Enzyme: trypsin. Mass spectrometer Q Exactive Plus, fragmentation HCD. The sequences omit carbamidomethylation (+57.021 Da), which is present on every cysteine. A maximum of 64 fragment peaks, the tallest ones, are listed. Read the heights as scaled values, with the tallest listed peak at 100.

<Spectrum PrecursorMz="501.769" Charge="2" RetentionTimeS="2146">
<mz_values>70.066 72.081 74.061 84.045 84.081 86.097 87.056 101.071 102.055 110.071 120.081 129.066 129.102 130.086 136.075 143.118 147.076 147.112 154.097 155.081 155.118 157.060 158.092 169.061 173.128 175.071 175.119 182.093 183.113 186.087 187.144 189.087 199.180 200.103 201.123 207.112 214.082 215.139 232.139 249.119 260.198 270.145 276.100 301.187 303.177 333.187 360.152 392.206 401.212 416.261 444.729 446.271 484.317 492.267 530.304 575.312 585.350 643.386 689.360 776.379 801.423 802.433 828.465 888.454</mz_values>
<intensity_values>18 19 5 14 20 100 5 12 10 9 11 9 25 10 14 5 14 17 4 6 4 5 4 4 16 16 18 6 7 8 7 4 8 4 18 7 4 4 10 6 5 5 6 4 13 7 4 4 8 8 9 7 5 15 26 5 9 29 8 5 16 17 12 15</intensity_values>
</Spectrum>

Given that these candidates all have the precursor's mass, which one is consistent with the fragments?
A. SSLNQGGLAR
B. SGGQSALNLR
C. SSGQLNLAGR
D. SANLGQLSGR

Pick C, SSGQLNLAGR. Matched b and y ions stand at 4 for A, 1 for B, 9 for C and 2 for D.

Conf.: 99%
Fragment assignments: immonium Q-17 at 84.045; immonium L/I at 86.097; immonium N at 87.056; immonium Q at 101.071; a2 at 147.076; b2-18 at 157.060; y1-17 at 158.092; b2 at 175.071; y1 at 175.119; b3-18 at 214.082; y2 at 232.139; y3 at 303.177; b4 at 360.152; y4 at 416.261; y5 at 530.304; y6 at 643.386; y8 at 828.465